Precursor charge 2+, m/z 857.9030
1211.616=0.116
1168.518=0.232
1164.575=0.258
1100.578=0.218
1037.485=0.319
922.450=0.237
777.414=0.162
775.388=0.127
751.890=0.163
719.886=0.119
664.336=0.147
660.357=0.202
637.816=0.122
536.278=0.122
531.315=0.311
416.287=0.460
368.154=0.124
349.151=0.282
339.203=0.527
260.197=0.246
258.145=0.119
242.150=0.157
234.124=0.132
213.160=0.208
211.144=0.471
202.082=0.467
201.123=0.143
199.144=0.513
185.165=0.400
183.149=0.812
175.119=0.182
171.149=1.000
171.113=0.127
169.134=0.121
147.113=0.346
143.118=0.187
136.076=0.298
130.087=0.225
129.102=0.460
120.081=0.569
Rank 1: VVSNFMDFDEN(deam)GVLK (prob. 99%)
Modifications: deamidation on N11 | Elemental formula: C76H115N17O26S | Theoretical neutral mass: 1713.7920 Da | Mass error: -0.3 ppm | Intensity explained: 58% | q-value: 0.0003 | From protein: Cytosolic 5'-nucleotidase 3A (Nt5c3a, Q9D020) | Species: Mus musculus | Neutral mass: 1713.791 Da | Stretches of unproven order: S3-F5, G12-V13
Marked peaks:
120.08  immonium F
129.10  y1-H2O
130.09  y1-NH3
147.11  y1
171.15  a2
185.17  int. VL-CO
199.14  b2
202.08  int. SN
213.16  int. VL
260.20  y2
349.15  int. SNF
416.29  y4
531.32  y5
660.36  y6
775.39  y7
922.45  y8
1037.49  y9
1168.52  y10

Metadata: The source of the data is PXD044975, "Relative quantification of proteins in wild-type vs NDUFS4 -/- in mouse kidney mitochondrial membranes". The sample material stems from Mus musculus. Recorded for this sample: material: kidney mitochondrial membranes; genotype: wild type; health: healthy; time: age 4-5 weeks. Protease for the digest: trypsin. Fragmentation by HCD; spectra measured on Q Exactive HF.